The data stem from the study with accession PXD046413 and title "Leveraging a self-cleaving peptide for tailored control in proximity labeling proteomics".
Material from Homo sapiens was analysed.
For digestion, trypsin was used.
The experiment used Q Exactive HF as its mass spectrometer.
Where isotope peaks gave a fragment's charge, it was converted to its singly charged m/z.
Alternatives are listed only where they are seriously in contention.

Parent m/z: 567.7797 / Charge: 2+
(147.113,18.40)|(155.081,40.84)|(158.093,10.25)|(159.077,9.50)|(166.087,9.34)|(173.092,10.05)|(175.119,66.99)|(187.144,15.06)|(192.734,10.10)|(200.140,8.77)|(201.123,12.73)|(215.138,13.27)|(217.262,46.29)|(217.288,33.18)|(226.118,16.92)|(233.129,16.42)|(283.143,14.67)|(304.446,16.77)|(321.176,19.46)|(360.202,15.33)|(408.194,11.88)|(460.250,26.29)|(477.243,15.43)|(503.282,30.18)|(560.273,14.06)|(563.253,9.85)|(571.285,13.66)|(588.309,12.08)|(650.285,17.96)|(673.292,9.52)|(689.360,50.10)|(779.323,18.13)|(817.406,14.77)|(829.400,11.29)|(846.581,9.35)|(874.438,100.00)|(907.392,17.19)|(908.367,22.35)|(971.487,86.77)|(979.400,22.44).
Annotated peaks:
m/z 175.119: y1 +R
m/z 460.250: y4 +GLD
m/z 588.309: y5 +Q
m/z 689.360: y6 +T
m/z 817.406: y7 +Q
m/z 874.438: y8 +G
m/z 971.487: y9 +P
m/z 158.093: y1-NH3
m/z 571.285: y5-NH3
m/z 477.243: y9-H2O 2+
m/z 233.129: a2
m/z 155.081: PG internal
Putative IDs:
1) YPGQTQGLDR [confident, 99%]
Modifications: none | Formula: C48H75N15O17 | Calculated mass: 1133.5465 Da | Bonds covered: 7 of 9 | Species: Homo sapiens